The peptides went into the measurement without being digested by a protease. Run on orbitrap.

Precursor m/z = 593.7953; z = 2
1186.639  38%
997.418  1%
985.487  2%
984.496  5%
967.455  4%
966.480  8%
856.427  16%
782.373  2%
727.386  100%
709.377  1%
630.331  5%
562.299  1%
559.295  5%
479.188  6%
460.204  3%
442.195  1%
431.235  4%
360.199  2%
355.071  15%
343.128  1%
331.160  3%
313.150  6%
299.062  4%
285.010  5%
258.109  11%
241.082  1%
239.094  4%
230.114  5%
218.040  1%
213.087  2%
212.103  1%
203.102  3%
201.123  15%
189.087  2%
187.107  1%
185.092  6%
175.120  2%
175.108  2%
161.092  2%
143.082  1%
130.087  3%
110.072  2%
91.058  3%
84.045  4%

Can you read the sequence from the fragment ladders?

The neutral mass is 1185.576 Da for the 2+ precursor at m/z 593.7953.

y ladder from the C-terminus, baseline water + proton = 19.018:
y1 175.120: +156.102 = R
y? 360.199: +185.079 = tentatively A + N, or G + Q, order unknown
y? 431.235: +71.036 = A
y? 559.295: +128.060 = tentatively Q, or A + G, order unknown
y? 630.331: +71.036 = A
y? 727.386: +97.055 = P
y? 856.427: +129.041 = E
y? 984.496: +128.069 = Q
Taking the last y ion from MH+ leaves 202.09 = tentatively A + M, or C + V, or T + T, order unknown

b-ion ladder, read starting at the N-terminus, from a single proton (1.007):
b2 203.102: +202.095 = tentatively A + M, or C + V, or T + T, order unknown
b3 331.160: +128.058 = Q
b4 460.204: +129.044 = E

Result: (202.095 Da)QEPA(128.060 Da)A(185.079 Da)R, incomplete where a mass is shown.

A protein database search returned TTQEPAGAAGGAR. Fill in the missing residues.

Gap 202.095 -> TT (202.095)
Gap 128.060 -> GA (128.059)
Gap 185.079 -> GGA (185.080)
Total: 1185.574 Da calculated, 1185.576 Da from the precursor.

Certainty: high
Ions assigned: 727.386 [y9]; 856.427 [y10]; 258.109 [int QE]; 966.480 [y11-H2O]; 185.092 [b2-H2O]; 313.150 [b3-H2O]; 230.114 [int TQ]; 630.331 [y8]; 984.496 [y11]; 559.295 [y7]; 967.455 [y11-NH3]; 84.045 [immonium E-H2O]; 431.235 [y5]; 203.102 [b2]; 331.160 [b3]; 460.204 [b4]; 175.108 [a2]; 360.199 [y4]; 175.120 [y1]; 212.103 [int TQ-H2O]; 442.195 [b4-H2O]; 143.082 [int AA]